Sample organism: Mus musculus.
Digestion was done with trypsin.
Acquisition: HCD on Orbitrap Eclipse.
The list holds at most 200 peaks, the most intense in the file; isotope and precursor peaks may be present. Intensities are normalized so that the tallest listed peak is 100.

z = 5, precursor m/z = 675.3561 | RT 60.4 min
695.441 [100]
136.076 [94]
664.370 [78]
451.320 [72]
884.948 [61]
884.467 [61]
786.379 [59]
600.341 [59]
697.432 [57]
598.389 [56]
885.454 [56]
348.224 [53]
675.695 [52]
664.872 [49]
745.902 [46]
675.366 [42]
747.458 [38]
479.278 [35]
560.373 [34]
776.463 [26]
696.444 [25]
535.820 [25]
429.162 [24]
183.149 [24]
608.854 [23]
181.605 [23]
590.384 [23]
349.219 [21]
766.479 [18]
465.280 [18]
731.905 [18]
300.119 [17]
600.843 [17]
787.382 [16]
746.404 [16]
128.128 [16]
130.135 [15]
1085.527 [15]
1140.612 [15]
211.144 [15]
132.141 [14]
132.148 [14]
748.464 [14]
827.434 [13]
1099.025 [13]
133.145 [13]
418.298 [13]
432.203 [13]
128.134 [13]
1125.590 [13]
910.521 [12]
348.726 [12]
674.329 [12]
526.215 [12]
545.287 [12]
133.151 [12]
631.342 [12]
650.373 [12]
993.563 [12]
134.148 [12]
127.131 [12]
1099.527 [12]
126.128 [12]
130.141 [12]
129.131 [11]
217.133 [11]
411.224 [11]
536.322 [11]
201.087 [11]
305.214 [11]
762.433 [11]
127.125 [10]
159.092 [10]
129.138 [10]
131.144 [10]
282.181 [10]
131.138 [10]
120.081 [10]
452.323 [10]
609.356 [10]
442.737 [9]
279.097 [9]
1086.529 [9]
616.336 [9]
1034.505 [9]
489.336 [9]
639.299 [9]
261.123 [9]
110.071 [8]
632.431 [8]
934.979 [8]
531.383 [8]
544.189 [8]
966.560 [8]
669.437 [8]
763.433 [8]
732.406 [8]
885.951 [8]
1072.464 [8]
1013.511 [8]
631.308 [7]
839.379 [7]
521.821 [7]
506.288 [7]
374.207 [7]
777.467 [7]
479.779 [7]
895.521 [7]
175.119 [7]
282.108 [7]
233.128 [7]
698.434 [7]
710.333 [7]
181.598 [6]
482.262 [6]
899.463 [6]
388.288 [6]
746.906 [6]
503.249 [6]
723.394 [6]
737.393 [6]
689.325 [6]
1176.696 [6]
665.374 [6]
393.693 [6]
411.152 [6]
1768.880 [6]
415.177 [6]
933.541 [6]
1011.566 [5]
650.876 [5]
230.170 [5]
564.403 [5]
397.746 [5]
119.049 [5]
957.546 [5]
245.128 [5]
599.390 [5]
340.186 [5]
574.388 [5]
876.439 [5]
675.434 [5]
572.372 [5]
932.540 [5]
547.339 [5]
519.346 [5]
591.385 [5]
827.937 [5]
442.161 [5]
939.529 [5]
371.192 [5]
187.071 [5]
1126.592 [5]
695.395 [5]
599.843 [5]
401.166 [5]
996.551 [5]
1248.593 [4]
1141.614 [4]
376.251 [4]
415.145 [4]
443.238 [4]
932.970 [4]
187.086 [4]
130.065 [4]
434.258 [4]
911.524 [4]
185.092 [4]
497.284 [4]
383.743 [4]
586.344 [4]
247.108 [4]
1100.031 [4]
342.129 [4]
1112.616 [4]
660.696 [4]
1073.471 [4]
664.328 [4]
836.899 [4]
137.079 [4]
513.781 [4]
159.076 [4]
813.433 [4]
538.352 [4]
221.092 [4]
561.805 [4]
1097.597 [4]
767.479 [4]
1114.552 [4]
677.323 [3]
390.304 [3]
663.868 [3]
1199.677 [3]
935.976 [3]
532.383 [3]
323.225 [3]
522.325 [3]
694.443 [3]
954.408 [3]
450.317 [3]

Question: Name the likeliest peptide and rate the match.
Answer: (tmtpro)-ALAHPYLEQYYDPSDEPIAEAPFK(tmtpro) (prob. 0.90)

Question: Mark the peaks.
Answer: 451.32 y1, 598.39 y2, 695.44 y3, 348.22 y3(2+), 766.48 y4, 383.74 y4(2+), 895.52 y5, 966.56 y6, 1176.70 y8, 376.25 b1, 489.34 b2, 560.37 b3, 697.43 b4, 349.22 b4(2+), 397.75 b5(2+), 957.55 b6, 479.28 b6(2+), 535.82 b7(2+), 1199.68 b8, 600.34 b8(2+), 664.37 b9(2+), 745.90 b10(2+), 827.43 b11(2+), 1768.88 b12, 884.95 b12(2+), 1034.51 b15(2+), 1099.03 b16(2+), 748.46 y4-H2O, 932.97 y14-H2O(2+), 939.53 b6-H2O, 737.39 b10-NH3(2+), 876.44 b12-NH3(2+), 669.44 a4, 183.15 internal-PI-CO, 185.09 internal-PS, 201.09 internal-AE, 211.14 internal-PI, 217.13 internal-PF-CO, 233.13 internal-PY-CO, 245.13 internal-PF, 261.12 internal-PY, 279.10 internal-YD, 282.11 internal-DPS-H2O, 282.18 internal-PIA, 300.12 internal-DPS, 340.19 internal-EPI, 342.13 internal-DEP, 371.19 internal-LEQ, 374.21 internal-PYL, 411.22 internal-EPIA, 415.15 internal-DPSD, 429.16 internal-PSDE, 442.16 internal-YYD, 482.26 internal-PIAEA, 503.25 internal-PYLE, 526.22 internal-PSDEP, 631.31 internal-PYLEQ, 639.30 internal-PSDEPI, 110.07 immonium H, 120.08 immonium F, 136.08 immonium Y, 305.21 cleaved tag, 126.13 reporter, 127.13 reporter, 127.13 reporter, 128.13 reporter, 128.13 reporter, 129.13 reporter, 129.14 reporter, 130.14 reporter, 130.14 reporter, 131.14 reporter, 131.14 reporter, 132.14 reporter, 132.15 reporter, 133.15 reporter, 133.15 reporter, 134.15 reporter, 137.08 immonium Y 13C, 348.73 y3(2+) 13C, 452.32 y1 13C, 479.78 b6(2+) 13C, 536.32 b7(2+) 13C, 599.39 y2 13C, 600.84 b8(2+) 13C, 664.87 b9(2+) 13C, 665.37 b9(2+) 13C2, 696.44 y3 13C, 698.43 b4 13C, 746.40 b10(2+) 13C, 746.91 b10(2+) 13C2, 767.48 y4 13C, 827.94 b11(2+) 13C, 885.45 b12(2+) 13C, 885.95 b12(2+) 13C2, 1099.53 b16(2+) 13C, 1100.03 b16(2+) 13C2